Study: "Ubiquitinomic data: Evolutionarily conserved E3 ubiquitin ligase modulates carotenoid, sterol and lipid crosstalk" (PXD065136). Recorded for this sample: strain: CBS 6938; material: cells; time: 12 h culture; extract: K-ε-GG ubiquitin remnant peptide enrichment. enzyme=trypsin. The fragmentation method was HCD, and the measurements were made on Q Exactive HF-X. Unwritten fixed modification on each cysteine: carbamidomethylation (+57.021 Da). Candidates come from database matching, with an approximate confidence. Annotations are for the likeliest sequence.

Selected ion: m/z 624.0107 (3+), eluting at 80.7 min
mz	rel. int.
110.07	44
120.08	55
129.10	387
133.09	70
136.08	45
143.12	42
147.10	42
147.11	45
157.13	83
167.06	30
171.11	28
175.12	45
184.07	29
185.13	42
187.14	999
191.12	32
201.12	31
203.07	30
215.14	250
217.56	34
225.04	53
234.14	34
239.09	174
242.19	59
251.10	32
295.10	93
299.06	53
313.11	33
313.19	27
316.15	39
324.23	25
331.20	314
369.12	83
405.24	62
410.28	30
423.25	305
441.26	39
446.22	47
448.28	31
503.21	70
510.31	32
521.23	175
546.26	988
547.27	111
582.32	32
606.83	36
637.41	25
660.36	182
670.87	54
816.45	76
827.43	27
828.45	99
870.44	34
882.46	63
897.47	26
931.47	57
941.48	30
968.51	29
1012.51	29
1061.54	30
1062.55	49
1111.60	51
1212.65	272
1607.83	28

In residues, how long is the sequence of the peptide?
Its length is 18 residues.

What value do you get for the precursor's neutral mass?
1869.010 Da = 3 × (m/z − 1.00728).

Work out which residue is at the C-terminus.
Residue: lysine (K).

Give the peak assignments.
129.10 -> y1-H2O; 147.11 -> y1; 157.13 -> int(AL-CO); 185.13 -> int(AL); 187.14 -> a2; 201.12 -> int(LS); 203.07 -> int(SD); 215.14 -> b2; 234.14 -> y2; 242.19 -> int(IK); 313.19 -> y3-H2O; 316.15 -> int(LSD); 331.20 -> y3; 410.28 -> int(IKPA); 446.22 -> y4; 547.27 -> y5; 606.83 -> y12²⁺; 660.36 -> y6; 670.87 -> y13²⁺; 816.45 -> y8; 828.45 -> y16²⁺; 931.47 -> y9; 1111.60 -> b11; 1212.65 -> y12

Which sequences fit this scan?
TLSDIKPALDGVLTDPSK
Match confidence: confident